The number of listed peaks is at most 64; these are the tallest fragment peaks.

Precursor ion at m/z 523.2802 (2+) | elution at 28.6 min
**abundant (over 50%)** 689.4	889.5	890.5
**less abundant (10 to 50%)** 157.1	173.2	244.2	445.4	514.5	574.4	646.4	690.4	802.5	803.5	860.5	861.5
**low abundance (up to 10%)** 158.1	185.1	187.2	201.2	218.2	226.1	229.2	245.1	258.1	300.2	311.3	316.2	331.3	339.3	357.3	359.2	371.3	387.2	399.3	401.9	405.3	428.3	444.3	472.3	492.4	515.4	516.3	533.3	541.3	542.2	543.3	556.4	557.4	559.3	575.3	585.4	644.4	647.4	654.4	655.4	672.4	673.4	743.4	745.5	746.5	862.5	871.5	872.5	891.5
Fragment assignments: 218.2 y2+ +AK; 331.3 y3+ +I; 445.4 y4+ +N; 574.4 y5+ +E; 689.4 y6+ +D; 802.5 y7+ +L; 889.5 y8+ +S; 157.1 b2+ +GV; 244.2 b3+ +S; 357.3 b4+ +L; 472.3 b5+ +D; 201.2 y2-NH3+; 428.3 y4-NH3+; 556.4 y5-H2O+; 557.4 y5-NH3+; 672.4 y6-NH3+; 872.5 y8-NH3+; 226.1 b3-H2O+; 339.3 b4-H2O+; 444.3 a5+; 514.5 parent-H2O++; 575.3 y5+ iso1; 673.4 y6-NH3+ iso1; 690.4 y6+ iso1; 803.5 y7+ iso1; 890.5 y8+ iso1
Leading candidate: GVSLDENIAK - 0.99
Modified residues: none
Chemical formula: C44H76N12O17
Precursor mass error: +0.7 ppm
Share of listed intensity explained: 68%
Backbone bonds with an ion: 7 of 9
Residues the ladder does not order: G1-V2, A9-K10

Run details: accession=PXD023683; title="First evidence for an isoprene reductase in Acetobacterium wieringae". Recorded for this sample: organism: enrichment culture (Acetobacterium wieringae and Comamonas sp.); material: cells; medium: H2/bicarbonate minimal medium; treatment: no isoprene; time: 10 days. Digestion was done with trypsin. Data were collected with HCD fragmentation on Orbitrap Fusion Lumos. Low-resolution MS/MS; allow 0.5 m/z on fragment masses.